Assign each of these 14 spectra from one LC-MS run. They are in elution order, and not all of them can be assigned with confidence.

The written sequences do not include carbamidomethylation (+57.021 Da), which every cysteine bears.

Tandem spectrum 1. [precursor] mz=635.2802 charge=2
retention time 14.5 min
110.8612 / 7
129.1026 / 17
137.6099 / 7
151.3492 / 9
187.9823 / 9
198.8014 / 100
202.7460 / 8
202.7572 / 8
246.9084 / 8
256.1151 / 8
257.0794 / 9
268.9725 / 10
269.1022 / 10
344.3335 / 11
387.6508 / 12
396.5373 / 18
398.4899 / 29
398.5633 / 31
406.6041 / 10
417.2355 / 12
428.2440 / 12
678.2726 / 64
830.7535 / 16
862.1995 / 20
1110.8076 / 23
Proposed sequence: KYYHPCNCK (tentative, 60%) or something unlisted (tentative, 40%)
Fragment matches:
129.1026  y1-18
678.2726  y5

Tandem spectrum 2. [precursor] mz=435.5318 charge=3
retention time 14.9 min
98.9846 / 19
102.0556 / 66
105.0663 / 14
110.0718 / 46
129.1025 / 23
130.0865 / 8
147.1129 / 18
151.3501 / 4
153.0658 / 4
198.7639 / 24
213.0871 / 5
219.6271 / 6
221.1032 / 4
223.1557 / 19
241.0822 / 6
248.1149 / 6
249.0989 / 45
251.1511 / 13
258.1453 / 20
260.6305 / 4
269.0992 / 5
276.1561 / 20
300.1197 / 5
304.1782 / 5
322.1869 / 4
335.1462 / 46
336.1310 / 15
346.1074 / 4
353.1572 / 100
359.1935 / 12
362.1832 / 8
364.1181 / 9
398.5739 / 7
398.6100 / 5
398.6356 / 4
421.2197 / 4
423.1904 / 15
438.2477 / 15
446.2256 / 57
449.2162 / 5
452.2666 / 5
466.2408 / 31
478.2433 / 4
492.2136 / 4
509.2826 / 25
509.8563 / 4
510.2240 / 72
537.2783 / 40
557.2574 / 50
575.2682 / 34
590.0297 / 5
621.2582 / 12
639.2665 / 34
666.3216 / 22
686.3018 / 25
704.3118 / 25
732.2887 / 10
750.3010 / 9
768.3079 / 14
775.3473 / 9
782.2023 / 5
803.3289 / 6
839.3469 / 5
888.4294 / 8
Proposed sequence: SQHIAEESM[+15.9949]EK (confident, 99%)
Elemental formula: C52H85N15O22S
Bond coverage: 8 of 10
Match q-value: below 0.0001
Residues the ladder does not order: S1-H3
Fragment matches:
102.0556  Imm-E
110.0718  Imm-H
129.1025  y1-18
130.0865  y1-17
147.1129  y1
223.1557  int. HI-28
251.1511  int. HI
258.1453  y2-18
260.6305  b5-17^2
276.1561  y2
322.1869  int. HIA
335.1462  b3-18
336.1310  b3-17
346.1074  int. ESM[+15.9949]-18
353.1572  b3
359.1935  y3-64
364.1181  int. ESM[+15.9949]
423.1904  y3
438.2477  a4
446.2256  y4-64
449.2162  b4-17
466.2408  b4
492.2136  y4-18
509.2826  a5
510.2240  y4
537.2783  b5
575.2682  y5-64
621.2582  y5-18
639.2665  y5
666.3216  b6
704.3118  y6-64
750.3010  y6-18
768.3079  y6
775.3473  y7-64
839.3469  y7
888.4294  y8-64

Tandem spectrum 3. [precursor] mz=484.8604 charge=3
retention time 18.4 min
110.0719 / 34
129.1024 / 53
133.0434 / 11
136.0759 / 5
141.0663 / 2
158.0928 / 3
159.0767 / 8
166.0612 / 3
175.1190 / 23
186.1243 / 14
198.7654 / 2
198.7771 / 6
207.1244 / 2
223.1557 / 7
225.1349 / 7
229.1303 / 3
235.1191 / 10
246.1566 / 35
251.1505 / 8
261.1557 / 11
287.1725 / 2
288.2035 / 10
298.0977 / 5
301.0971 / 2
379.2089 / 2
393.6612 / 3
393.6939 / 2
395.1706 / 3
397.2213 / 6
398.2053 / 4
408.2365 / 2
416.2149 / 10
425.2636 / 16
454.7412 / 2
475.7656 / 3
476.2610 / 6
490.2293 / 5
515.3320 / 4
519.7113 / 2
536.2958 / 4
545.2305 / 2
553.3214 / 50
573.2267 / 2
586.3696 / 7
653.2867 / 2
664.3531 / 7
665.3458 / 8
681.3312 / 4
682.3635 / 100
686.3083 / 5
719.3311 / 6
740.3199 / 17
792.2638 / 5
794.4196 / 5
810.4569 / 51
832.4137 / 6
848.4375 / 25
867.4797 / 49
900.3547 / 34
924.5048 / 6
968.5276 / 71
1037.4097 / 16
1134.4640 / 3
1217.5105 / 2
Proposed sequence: GTCPHCSYEDAR (confident, 99%)
Elemental formula: C57H85N19O22S2
Bond coverage: 9 of 11
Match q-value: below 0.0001
Residues the ladder does not order: G1-T2, E9-D10
Fragment matches:
110.0719  Imm-H
133.0434  Imm-C(cam)
136.0759  Imm-Y
141.0663  b2-18
158.0928  y1-17
159.0767  b2
175.1190  y1
229.1303  y2-17
246.1566  y2
301.0971  b3-18
490.2293  y4
653.2867  y5
740.3199  y6
900.3547  y7
1037.4097  y8
1134.4640  y9

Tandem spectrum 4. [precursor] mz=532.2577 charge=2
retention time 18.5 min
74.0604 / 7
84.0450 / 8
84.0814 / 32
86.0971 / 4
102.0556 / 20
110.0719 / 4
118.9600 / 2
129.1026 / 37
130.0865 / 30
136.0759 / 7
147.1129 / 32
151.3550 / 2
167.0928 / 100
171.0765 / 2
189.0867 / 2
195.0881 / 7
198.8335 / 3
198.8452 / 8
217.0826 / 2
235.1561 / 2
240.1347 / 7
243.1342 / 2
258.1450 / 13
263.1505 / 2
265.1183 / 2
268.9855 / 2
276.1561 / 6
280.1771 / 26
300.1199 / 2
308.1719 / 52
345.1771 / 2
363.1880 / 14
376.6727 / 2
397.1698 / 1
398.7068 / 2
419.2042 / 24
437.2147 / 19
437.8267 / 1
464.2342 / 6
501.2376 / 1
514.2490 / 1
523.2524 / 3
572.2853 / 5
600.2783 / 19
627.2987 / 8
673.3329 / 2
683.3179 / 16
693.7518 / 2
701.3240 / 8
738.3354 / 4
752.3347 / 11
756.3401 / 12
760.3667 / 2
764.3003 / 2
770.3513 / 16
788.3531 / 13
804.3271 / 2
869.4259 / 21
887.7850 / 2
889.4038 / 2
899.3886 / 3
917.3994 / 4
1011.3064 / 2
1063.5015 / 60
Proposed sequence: TDYHALSEK (confident, 98%)
Elemental formula: C46H70N12O17
Bond coverage: 4 of 8
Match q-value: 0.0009
Residues the ladder does not order: T1-D2, Y3-L6
Fragment matches:
74.0604  a1
84.0450  Imm-E-18
84.0814  Imm-K-17
86.0971  Imm-L/I
102.0556  Imm-E
110.0719  Imm-H
129.1026  y1-18
130.0865  y1-17
136.0759  Imm-Y
147.1129  y1
189.0867  a2
217.0826  b2
258.1450  y2-18
276.1561  y2
345.1771  y3-18
363.1880  y3
523.2524  p-18^2
673.3329  a6
683.3179  b6-18
701.3240  b6
760.3667  a7
770.3513  b7-18
788.3531  b7
889.4038  a8
899.3886  b8-18
917.3994  b8
1063.5015  p

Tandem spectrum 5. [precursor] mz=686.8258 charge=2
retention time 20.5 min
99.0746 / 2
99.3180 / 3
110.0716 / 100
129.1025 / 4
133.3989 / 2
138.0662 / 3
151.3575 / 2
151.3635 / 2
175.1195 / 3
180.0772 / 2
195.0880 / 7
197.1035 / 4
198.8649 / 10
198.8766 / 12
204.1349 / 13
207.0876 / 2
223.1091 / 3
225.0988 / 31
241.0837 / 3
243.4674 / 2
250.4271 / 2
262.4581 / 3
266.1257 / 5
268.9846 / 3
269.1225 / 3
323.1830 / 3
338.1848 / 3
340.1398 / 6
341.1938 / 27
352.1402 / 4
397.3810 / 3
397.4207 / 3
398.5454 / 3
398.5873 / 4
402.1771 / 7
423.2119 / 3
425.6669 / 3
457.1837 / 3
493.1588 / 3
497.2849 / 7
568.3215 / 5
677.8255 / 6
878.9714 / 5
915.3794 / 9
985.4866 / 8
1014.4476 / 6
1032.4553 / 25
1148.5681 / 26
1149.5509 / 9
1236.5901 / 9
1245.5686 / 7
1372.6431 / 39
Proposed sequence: HSYSCGIAGVHGK (confident, 99%)
Elemental formula: C58H89N19O18S
Bond coverage: 6 of 12
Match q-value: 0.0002
Residues the ladder does not order: H1-S2, S4-I7, G9-V10, G12-K13
Fragment matches:
110.0716  Imm-H
129.1025  y1-18
195.0880  int. HG
197.1035  a2
204.1349  y2
207.0876  b2-18
225.0988  b2
323.1830  y3-18
341.1938  y3
457.1837  b4-18
497.2849  y5
568.3215  y6
677.8255  p-18^2
915.3794  b9-18
985.4866  y10
1014.4476  b10-18
1032.4553  b10
1372.6431  p

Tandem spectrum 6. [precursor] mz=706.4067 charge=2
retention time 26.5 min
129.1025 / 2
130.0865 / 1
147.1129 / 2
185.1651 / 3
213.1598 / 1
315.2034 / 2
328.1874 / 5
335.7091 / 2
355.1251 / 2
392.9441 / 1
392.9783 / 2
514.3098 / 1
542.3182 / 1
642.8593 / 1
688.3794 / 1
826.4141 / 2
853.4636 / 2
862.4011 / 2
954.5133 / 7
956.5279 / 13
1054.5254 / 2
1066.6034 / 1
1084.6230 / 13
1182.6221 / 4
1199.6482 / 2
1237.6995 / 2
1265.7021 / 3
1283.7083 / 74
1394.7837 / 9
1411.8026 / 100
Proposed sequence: VLDITAERPNRK (fairly confident, 90%)
Elemental formula: C60H106N20O19
Bond coverage: 5 of 11
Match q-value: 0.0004
Residues the ladder does not order: V1-L2, I4-T5, A6-R8, P9-R11
Fragment matches:
129.1025  y1-18
130.0865  y1-17
147.1129  y1
185.1651  a2
213.1598  b2
328.1874  b3
514.3098  y4
542.3182  b5
853.4636  y7-17
954.5133  y8-17
1066.6034  y9-18
1084.6230  y9
1182.6221  y10-17
1199.6482  y10
1237.6995  a11
1265.7021  b11
1411.8026  p

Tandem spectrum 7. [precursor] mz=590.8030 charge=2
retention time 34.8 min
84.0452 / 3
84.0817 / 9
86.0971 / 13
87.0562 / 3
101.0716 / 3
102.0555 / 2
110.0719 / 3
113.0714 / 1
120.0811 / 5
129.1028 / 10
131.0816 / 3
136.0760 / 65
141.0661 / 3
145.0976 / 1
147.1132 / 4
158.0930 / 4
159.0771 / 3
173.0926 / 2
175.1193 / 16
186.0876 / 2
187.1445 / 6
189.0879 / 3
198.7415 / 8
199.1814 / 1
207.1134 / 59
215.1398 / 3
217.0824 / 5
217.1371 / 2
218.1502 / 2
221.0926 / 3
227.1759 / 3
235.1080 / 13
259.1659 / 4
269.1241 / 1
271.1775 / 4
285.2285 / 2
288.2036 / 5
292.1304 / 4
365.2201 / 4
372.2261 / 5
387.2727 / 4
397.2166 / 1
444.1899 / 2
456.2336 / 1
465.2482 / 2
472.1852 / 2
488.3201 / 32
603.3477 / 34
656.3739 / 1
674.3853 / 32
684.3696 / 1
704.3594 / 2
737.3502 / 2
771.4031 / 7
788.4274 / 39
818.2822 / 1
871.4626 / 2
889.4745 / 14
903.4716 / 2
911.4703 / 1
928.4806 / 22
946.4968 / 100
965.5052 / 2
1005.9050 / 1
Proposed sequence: AYGTNADTVLR (confident, 99%)
Elemental formula: C50H81N15O18
Bond coverage: 9 of 10
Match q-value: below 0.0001
Residues the ladder does not order: A1-Y2
Fragment matches:
86.0971  Imm-L/I
87.0562  Imm-N
131.0816  int. GT-28
136.0760  Imm-Y
141.0661  int. GT-18
158.0930  y1-17
159.0771  int. GT
175.1193  y1
186.0876  int. NA
189.0879  int. DT-28
207.1134  a2
217.0824  int. DT
221.0926  int. YG
235.1080  b2
271.1775  y2-17
288.2036  y2
292.1304  b3
387.2727  y3
488.3201  y4
603.3477  y5
656.3739  y6-18
674.3853  y6
771.4031  y7-17
788.4274  y7
871.4626  y8-18
889.4745  y8
928.4806  y9-18
946.4968  y9

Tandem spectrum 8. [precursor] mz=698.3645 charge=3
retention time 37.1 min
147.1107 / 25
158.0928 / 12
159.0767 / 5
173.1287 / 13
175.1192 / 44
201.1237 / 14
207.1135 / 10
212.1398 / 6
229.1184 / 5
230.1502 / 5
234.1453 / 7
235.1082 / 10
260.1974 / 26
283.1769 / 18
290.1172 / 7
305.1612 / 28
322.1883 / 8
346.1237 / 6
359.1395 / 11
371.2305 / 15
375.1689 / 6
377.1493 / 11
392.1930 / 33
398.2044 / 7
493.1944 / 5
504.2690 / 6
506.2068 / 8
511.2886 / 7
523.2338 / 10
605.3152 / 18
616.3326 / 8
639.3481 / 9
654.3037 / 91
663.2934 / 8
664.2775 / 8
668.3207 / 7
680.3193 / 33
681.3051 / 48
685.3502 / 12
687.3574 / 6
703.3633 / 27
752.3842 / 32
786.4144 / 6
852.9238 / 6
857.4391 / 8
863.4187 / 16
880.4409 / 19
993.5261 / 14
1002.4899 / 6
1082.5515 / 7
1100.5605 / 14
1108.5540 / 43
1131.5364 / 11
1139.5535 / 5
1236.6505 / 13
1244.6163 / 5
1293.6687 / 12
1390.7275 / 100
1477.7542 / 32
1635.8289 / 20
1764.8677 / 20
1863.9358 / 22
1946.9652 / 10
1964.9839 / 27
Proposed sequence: KTVESASPGKDIQFTDEIK (confident, 99%)
Elemental formula: C91H149N23O33
Bond coverage: 17 of 18
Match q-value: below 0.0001
Residues the ladder does not order: S5-A6
Fragment matches:
147.1107  y1
159.0767  int. SA
173.1287  int. TV-28
201.1237  int. TV
212.1398  b2-18
229.1184  int. VE
230.1502  b2
260.1974  y2
283.1769  int. PGK
346.1237  int. TDE
371.2305  y3-18
398.2044  int. PGKD
493.1944  int. FTDE
504.2690  y4
511.2886  int. PGKDI
605.3152  y5
616.3326  b6
639.3481  int. PGKDIQ
685.3502  b7-18
687.3574  y12-17^2
703.3633  b7
752.3842  y6
786.4144  b15-18^2
852.9238  b16^2
857.4391  b9
863.4187  y7-17
880.4409  y7
993.5261  y8
1082.5515  b11-18
1100.5605  b11
1108.5540  y9
1236.6505  y10
1293.6687  y11
1390.7275  y12
1477.7542  y13
1635.8289  y15
1764.8677  y16
1863.9358  y17
1946.9652  b18
1964.9839  y18

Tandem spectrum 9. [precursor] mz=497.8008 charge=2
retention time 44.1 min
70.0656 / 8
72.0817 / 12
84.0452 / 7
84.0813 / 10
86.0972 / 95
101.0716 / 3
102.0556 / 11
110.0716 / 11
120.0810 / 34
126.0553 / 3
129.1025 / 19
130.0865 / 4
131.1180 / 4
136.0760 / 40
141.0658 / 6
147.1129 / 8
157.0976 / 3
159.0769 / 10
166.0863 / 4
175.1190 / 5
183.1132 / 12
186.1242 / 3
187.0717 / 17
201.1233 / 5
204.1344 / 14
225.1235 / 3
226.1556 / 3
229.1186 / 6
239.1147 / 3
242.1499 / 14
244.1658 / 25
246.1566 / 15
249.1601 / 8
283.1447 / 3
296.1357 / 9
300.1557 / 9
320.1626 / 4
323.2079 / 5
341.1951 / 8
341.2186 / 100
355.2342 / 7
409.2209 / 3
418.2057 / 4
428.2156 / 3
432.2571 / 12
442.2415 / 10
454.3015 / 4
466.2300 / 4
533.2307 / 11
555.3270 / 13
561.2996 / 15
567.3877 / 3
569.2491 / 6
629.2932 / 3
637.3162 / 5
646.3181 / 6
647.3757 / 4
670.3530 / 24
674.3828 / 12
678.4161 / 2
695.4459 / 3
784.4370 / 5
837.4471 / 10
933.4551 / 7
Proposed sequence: GELQLIPPK (confident, 99%)
Elemental formula: C46H79N11O13
Bond coverage: 7 of 8
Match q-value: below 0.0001
Residues the ladder does not order: G1-E2
Fragment matches:
70.0656  Imm-P
84.0452  Imm-E-18
84.0813  Imm-K-17
86.0972  Imm-L/I
101.0716  Imm-Q
102.0556  Imm-E
129.1025  y1-18
130.0865  y1-17
147.1129  y1
159.0769  a2
187.0717  b2
226.1556  y2-18
244.1658  y2
300.1557  b3
323.2079  y3-18
341.2186  y3
355.2342  int. LQL
428.2156  b4
454.3015  y4
567.3877  y5
678.4161  y6-17
695.4459  y6
Probably mixed in: GVYLEGLSR, 2+, precursor 497.27. Ions: b2 157.0976, y1 175.1190, b3 320.1626, y4 432.2571, y5 561.2996, y6 674.3828, y7 837.4471

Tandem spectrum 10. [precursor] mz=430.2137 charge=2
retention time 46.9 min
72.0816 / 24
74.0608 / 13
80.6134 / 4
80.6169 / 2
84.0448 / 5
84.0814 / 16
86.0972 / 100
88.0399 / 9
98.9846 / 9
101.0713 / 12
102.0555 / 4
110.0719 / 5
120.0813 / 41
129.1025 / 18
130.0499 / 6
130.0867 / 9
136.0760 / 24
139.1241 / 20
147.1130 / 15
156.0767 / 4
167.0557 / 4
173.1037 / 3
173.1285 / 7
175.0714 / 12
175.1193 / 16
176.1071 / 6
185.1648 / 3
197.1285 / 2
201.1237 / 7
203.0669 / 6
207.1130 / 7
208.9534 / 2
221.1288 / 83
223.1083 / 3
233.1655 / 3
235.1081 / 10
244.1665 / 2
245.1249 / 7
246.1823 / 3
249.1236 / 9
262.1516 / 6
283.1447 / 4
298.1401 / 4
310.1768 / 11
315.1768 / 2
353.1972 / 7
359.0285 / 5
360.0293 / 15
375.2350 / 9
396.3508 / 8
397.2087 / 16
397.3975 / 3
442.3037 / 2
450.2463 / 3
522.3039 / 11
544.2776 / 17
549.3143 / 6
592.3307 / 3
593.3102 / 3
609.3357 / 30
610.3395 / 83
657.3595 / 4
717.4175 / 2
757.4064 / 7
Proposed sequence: DSLFSYK (confident, 98%)
Elemental formula: C40H58N8O13
Bond coverage: 5 of 6
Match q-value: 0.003
Residues the ladder does not order: D1-S2
Fragment matches:
84.0814  Imm-K-17
86.0972  Imm-L/I
88.0399  a1
120.0813  Imm-F
129.1025  y1-18
130.0867  y1-17
136.0760  Imm-Y
147.1130  y1
175.0714  a2
203.0669  b2
298.1401  b3-18
310.1768  y2
397.2087  y3
544.2776  y4
657.3595  y5

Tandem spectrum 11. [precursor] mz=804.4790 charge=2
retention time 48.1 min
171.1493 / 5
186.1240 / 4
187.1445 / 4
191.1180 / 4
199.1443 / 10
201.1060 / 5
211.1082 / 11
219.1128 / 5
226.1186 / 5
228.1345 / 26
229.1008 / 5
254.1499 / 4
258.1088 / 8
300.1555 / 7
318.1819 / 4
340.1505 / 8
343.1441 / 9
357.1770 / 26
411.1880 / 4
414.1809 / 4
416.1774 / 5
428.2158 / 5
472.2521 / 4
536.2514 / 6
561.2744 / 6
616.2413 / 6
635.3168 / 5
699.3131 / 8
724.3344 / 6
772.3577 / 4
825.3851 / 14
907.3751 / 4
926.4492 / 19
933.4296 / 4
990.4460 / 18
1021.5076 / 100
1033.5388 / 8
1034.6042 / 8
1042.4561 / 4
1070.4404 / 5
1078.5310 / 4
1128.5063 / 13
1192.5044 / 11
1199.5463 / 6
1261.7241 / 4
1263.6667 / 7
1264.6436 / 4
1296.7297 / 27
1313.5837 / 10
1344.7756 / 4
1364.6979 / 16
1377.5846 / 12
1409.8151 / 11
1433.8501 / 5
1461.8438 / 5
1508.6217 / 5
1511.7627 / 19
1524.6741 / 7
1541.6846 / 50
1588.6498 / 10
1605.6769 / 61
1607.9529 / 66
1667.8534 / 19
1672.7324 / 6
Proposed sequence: VVLPGIRPSDLNTVK (fairly confident, 90%)
Elemental formula: C72H126N20O21
Bond coverage: 5 of 14
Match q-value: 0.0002
Residues the ladder does not order: P4-D10, L11-N12, T13-V14
Fragment matches:
171.1493  a2
199.1443  b2
1034.6042  b10
1261.7241  b12
1296.7297  y12
1344.7756  b13-18
1409.8151  y13
1433.8501  a14
1461.8438  b14
1607.9529  p
Probably mixed in: VQEVAFMPMNASDGPHYGANM[+15.9949]K, 3+, precursor 804.03. Ions: b2 228.1345, b3 357.1770, y5 536.2514, y6 699.3131, y8 933.4296, y9 990.4460, y11 1192.5044, y13 1377.5846, y14 1508.6217, y15 1605.6769

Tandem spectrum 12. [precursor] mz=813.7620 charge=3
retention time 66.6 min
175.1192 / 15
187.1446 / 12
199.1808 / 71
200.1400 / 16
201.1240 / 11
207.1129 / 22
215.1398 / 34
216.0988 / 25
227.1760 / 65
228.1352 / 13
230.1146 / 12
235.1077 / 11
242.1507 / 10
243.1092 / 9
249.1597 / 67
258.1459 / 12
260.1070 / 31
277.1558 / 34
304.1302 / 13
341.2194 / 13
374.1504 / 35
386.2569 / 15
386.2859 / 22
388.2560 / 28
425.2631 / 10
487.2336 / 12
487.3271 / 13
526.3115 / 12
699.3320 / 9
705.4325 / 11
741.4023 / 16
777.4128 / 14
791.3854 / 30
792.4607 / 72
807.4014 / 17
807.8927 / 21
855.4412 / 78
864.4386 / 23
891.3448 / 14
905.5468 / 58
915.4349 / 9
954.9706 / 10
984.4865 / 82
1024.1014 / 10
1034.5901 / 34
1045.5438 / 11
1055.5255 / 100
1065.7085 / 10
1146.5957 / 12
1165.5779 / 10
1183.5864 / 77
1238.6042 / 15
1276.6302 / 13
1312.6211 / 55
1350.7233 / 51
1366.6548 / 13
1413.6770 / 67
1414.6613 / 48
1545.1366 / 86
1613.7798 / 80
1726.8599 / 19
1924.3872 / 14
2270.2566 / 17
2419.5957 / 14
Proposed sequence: ILMQNILSLTEQAENSQTHIR (confident, 99%)
Elemental formula: C103H175N31O35S
Bond coverage: 13 of 20
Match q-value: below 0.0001
Residues the ladder does not order: M3-I6, S8-L9, S16-Q17, H19-I20
Fragment matches:
175.1192  y1
187.1446  int. LT-28
199.1808  a2
200.1400  int. NI-28
201.1240  int. LS
215.1398  int. LT
216.0988  int. SQ
227.1760  b2
228.1352  int. NI
230.1146  int. QT
243.1092  int. QN
260.1070  int. MQ
341.2194  int. NIL
374.1504  int. MQN
425.2631  y3
487.2336  int. LMQN
526.3115  y4
741.4023  y6
807.4014  y14^2
855.4412  y7
984.4865  y8
1055.5255  y9
1165.5779  y10-18
1183.5864  y10
1312.6211  y11
1413.6770  y12
1613.7798  y14
1726.8599  y15

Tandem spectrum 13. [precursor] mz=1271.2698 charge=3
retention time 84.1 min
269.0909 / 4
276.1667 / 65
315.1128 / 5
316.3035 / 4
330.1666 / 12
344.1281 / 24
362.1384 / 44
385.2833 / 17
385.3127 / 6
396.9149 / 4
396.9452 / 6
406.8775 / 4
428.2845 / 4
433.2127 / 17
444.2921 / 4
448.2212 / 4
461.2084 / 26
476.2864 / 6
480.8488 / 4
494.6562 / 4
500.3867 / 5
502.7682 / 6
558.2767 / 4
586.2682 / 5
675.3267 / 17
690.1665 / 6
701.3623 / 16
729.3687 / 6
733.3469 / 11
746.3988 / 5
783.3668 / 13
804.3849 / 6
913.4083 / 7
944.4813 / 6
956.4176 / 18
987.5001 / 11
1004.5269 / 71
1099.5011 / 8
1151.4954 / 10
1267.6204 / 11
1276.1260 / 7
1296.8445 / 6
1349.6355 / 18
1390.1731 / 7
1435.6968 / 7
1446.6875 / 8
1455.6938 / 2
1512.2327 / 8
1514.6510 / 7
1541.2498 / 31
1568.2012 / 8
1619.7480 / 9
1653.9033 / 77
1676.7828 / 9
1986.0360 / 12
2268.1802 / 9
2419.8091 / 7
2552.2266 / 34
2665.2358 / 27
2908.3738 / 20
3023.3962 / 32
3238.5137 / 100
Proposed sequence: MTEVLSQDEIDQLLTAISSGDTDTEDFRPVNDTR (fairly confident, 90%)
Elemental formula: C158H255N43O64S
Bond coverage: 13 of 33
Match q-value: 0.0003
Residues the ladder does not order: M1-E3, S6-Q7, I10-D11, Q12-I17, S18-D21, T22-D23, T24-D26, F27-R28, P29-D32, T33-R34
Fragment matches:
276.1667  y2
330.1666  int. TEV
344.1281  b3-18
362.1384  b3
433.2127  a4
461.2084  b4
502.7682  y8^2
675.3267  y11^2
701.3623  y6
783.3668  y13^2
956.4176  y17^2
987.5001  y8-17
1004.5269  y8
1267.6204  y23-17^2
1276.1260  y23^2
1349.6355  y11
1390.1731  y25^2
1446.6875  y12-18
1512.2327  y27^2
1619.7480  y29^2
2908.3738  y26
3023.3962  y27
3238.5137  y29

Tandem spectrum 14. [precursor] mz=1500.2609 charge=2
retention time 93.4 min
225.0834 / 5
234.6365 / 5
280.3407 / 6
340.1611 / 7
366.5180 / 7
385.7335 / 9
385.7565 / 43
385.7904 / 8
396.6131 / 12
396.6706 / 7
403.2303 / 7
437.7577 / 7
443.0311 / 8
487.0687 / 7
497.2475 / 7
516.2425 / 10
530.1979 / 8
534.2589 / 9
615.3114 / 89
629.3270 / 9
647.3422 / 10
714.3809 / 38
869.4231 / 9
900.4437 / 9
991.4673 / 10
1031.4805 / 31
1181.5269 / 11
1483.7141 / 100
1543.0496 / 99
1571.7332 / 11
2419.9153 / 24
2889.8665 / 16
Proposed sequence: DFASLLQDTDILALPNGAIMADVPDAQGK (fairly confident, 90%)
Elemental formula: C131H211N33O45S
Bond coverage: 9 of 28
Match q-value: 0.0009
Residues the ladder does not order: D1-L5, Q7-T9, D10-L14, P15-I19, A21-D22, P24-D25, A26-K29
Fragment matches:
340.1611  int. PNGA
403.2303  y4
516.2425  b5-18
534.2589  b5
615.3114  y6
629.3270  b6-18
647.3422  b6
714.3809  y7
900.4437  y9
991.4673  b9
1031.4805  y10
1483.7141  y15

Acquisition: Conditions of this sample: organism: Treponema phagedenis; material: cell pellet. enzyme=trypsin. The mass spectrometer used for acquisition was Q Exactive.